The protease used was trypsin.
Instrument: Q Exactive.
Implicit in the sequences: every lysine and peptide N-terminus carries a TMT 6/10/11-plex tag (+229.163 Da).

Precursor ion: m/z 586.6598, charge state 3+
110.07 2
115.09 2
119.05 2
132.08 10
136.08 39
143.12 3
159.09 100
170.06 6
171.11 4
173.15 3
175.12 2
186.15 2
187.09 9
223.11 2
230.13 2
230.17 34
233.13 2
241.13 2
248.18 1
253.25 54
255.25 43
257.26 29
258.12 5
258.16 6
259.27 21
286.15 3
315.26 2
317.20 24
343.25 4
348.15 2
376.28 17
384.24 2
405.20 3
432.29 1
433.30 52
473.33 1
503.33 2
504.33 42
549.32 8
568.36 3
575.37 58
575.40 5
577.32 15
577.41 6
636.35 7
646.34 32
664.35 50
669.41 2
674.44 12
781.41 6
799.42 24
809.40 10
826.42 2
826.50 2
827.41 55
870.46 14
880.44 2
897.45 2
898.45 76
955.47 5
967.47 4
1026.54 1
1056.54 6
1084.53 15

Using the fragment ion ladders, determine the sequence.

The precursor is at m/z 586.6598, its charge is 3+, and its neutral mass is 1756.958 Da.

Starting from water plus a proton (19.018), the y series reads from the C-terminus:
y1 376.28: +357.26 = K(+229.16)
y2 433.30: +57.02 = G
y3 504.33: +71.03 = A
y4 575.37: +71.04 = A
y5 674.44: +99.07 = V
MH+ minus the last y ion: 1083.52 = unidentified residues

The b ions, taken from the N-terminus, build up from a proton (1.007):
b1 317.20: +316.19 = S with the terminal +229.16
b3 577.32: +260.12 = possibly L/I + M(+15.99), or P + Y
b4 664.35: +87.03 = S
b5 827.41: +163.06 = Y
b6 898.45: +71.04 = A
b7 1084.53: +186.08 = W

Combined: S[gap 260.12]SYAWVAAGK. These steps give only the mass of each gap.

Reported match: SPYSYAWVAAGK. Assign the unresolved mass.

Gap 260.12 -> PY (260.116)
Whole peptide: calculated 1756.955 Da, measured 1756.958.

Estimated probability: 99%
Matched peaks:
136.08,immonium Y
143.12,int VA-CO
159.09,immonium W
171.11,int VA
230.13,int AW-CO
230.17,intact tag
258.12,int AW
258.16,int WV-CO
286.15,int WV
317.20,b1
348.15,int PYS
376.28,y1
433.30,y2
504.33,y3
549.32,a3
575.37,y4
577.32,b3
636.35,a4
646.34,b4-H2O
664.35,b4
674.44,y5
799.42,a5
809.40,b5-H2O
827.41,b5
870.46,a6
880.44,b6-H2O
898.45,b6
1056.54,a7
1084.53,b7